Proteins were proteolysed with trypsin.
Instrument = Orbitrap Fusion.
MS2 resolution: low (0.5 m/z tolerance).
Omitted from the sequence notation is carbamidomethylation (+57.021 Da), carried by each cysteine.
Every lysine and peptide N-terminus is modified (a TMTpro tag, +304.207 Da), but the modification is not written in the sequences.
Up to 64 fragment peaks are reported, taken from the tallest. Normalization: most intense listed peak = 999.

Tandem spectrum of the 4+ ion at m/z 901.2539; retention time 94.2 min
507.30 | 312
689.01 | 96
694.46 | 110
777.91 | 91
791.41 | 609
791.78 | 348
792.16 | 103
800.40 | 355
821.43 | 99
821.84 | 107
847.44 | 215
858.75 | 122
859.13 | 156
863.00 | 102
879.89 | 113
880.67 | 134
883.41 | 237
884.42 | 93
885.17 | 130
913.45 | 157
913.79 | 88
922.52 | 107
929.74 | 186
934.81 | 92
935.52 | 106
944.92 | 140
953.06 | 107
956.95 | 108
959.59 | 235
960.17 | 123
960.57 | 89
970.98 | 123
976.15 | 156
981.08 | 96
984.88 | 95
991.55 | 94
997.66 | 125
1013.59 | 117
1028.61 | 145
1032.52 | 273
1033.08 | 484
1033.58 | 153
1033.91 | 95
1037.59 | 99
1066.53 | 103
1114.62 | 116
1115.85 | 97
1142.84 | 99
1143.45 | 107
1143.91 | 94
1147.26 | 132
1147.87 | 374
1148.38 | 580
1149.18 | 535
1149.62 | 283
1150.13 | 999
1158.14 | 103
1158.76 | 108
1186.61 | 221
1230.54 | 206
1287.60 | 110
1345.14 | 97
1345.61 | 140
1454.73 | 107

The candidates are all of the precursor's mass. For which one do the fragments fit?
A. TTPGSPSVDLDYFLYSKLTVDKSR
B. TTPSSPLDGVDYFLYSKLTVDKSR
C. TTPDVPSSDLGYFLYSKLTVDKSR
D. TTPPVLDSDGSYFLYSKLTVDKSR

Candidate D. Matches among the b and y ions: 13 for A, 13 for B, 13 for C and 24 for D.

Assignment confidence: very high
Ion assignments: 507.30 is b2+, 694.46 is y3+, 791.78 is y15+++, 800.40 is b5+, 913.45 is b6+, 959.59 is y11++, 981.08 is b15++, 991.55 is y6-H2O+, 1028.61 is b7+, 1033.08 is y12++, 1066.53 is y23+++, 1114.62 is y13++ or b22+++, 1158.14 is y14++, 1186.61 is y15++, 1230.54 is b9+, 1287.60 is b10+ or y17++, 1345.61 is y18++, 1454.73 is b21++